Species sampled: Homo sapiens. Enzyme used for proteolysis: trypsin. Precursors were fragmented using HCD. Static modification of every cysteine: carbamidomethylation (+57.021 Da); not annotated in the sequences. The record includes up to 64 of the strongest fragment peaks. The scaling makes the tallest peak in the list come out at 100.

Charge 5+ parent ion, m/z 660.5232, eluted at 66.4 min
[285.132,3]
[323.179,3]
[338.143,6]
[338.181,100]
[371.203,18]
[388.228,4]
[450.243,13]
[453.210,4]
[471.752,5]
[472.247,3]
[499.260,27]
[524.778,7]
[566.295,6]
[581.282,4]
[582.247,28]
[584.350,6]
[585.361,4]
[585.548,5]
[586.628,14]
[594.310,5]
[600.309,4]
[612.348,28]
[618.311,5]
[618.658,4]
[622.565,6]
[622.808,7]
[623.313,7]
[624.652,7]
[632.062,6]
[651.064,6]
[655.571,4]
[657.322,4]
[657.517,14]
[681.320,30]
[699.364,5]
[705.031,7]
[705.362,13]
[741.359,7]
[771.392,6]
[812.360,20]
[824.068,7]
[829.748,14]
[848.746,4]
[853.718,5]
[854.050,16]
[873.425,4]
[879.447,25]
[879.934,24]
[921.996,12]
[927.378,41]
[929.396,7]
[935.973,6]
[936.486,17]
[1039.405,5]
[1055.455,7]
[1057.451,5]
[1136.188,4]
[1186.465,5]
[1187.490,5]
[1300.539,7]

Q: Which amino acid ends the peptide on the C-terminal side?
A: R (arginine).

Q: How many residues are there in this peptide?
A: It contains 27 residues.

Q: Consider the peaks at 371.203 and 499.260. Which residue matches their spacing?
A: Gap 128.057: glutamine (Q), residue mass 128.059.

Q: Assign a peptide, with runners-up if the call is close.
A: {"RVDQLKSDQSRLDSELKNMQDMVEDYR": 0.99}

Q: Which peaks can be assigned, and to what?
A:
338.181: y2
927.378: y7
681.320: y5
582.247: y4
612.348: b5
499.260: b4
879.447: b15(2+)
812.360: y6
371.203: b3
829.748: b21(3+)
586.628: b15(3+)
705.362: b18(3+) M+1
1055.455: y8
1300.539: y10
705.031: b18(3+)
584.350: a5
935.973: b16(2+)
771.392: b13(2+)
853.718: y21(3+)
471.752: b8(2+)
1186.465: y9
453.210: y3
873.425: b22(3+)
472.247: internal SRLD

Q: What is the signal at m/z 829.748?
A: m/z 829.748, ion b21(3+), the first 21 residues (RVDQLKSDQSRLDSELKNMQD), charge 3+.